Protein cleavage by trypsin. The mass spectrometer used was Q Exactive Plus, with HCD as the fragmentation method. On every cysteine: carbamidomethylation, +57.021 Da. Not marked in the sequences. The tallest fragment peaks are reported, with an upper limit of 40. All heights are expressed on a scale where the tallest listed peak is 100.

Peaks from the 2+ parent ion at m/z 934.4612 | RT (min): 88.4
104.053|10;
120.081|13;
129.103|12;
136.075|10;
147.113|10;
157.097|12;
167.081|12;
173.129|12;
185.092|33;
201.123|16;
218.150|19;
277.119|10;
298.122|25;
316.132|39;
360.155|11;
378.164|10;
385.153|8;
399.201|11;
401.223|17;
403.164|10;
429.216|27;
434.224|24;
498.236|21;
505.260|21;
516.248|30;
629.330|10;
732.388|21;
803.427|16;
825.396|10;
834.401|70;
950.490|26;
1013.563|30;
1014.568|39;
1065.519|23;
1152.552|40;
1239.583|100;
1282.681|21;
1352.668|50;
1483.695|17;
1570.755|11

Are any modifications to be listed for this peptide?
Nope.

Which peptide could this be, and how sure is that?
* ISPSMLSSDFANLASEAK (confidence 0.99)

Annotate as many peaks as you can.
m/z 104.053: Imm-M
m/z 120.081: Imm-F
m/z 129.103: y1-H2O
m/z 147.113: y1
m/z 157.097: SP-CO internal
m/z 167.081: SP-H2O internal
m/z 173.129: a2
m/z 185.092: SP internal
m/z 201.123: b2
m/z 218.150: y2
m/z 298.122: PSM-H2O internal
m/z 316.132: PSM internal
m/z 403.164: SPSM internal
m/z 429.216: PSML internal
m/z 434.224: y4
m/z 498.236: b5-H2O
m/z 505.260: y5
m/z 516.248: b5
m/z 629.330: b6
m/z 732.388: y7
m/z 803.427: y8
m/z 825.396: y16-H2O 2+
m/z 834.401: y16 2+
m/z 950.490: y9
m/z 1065.519: y10
m/z 1152.552: y11
m/z 1239.583: y12
m/z 1352.668: y13
m/z 1483.695: y14
m/z 1570.755: y15

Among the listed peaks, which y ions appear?
y1, y2, y4, y5, y7, y8, y9, y10, y11, y12, y13, y14, y15 and y16.